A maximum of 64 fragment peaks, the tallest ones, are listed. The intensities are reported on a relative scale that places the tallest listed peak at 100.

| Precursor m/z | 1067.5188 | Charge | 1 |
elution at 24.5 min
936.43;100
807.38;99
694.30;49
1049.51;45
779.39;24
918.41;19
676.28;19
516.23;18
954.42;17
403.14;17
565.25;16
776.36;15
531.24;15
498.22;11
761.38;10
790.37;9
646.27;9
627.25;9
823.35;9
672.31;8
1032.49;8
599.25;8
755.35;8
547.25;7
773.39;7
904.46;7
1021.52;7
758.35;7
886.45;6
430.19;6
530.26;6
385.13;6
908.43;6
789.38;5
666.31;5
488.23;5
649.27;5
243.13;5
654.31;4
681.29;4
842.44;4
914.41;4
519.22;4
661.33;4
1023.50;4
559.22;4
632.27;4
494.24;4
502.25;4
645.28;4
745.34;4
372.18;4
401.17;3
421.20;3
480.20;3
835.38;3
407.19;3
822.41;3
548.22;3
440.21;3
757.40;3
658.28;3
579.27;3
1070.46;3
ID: YKDGTELEL (very high)
Modified residues: none | Formula: C47H74N10O18 | Monoisotopic mass: 1066.5183 Da | Backbone bonds with an ion: 7 of 8 | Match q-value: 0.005 | Protein: Delta(14)-sterol reductase LBR (LBR, Q14739) | Taxon: Homo sapiens | Neutral mass: 1066.512 Da | Residues whose order the peaks leave open: G4-T5
Matched peaks:
936.43;100 (b8)
807.38;99 (b7)
694.30;49 (b6)
1049.51;45 (precursor-H2O)
779.39;24 (a7)
918.41;19 (b8-H2O)
676.28;19 (b6-H2O)
516.23;18 (?)
954.42;17 (?)
403.14;17 (internal DGTE)
565.25;16 (b5)
776.36;15 (y7)
531.24;15 (?)
498.22;11 (?)
761.38;10 (?)
790.37;9 (?)
646.27;9 (?)
627.25;9 (?)
823.35;9 (?)
672.31;8 (?)
1032.49;8 (?)
599.25;8 (?)
755.35;8 (?)
547.25;7 (b5-H2O)
773.39;7 (?)
904.46;7 (y8)
1021.52;7 (?)
758.35;7 (y7-H2O)
886.45;6 (y8-H2O)
430.19;6 (?)
530.26;6 (?)
385.13;6 (?)
908.43;6 (a8)
789.38;5 (b7-H2O)
666.31;5 (a6)
488.23;5 (?)
649.27;5 (?)
243.13;5 (y2-H2O)
654.31;4 (?)
681.29;4 (?)
842.44;4 (?)
914.41;4 (?)
519.22;4 (?)
661.33;4 (y6)
1023.50;4 (?)
559.22;4 (?)
632.27;4 (?)
494.24;4 (?)
502.25;4 (?)
645.28;4 (?)
745.34;4 (?)
372.18;4 (internal ELE)
401.17;3 (?)
421.20;3 (?)
480.20;3 (?)
835.38;3 (?)
407.19;3 (b3)
822.41;3 (?)
548.22;3 (b5-NH3)
440.21;3 (?)
757.40;3 (?)
658.28;3 (?)
579.27;3 (?)
1070.46;3 (?)

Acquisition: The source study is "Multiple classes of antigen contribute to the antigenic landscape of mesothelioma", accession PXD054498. The sample was sourced from Homo sapiens. No protease was added before measurement. MS used: Bruker Daltonics timsTOF series.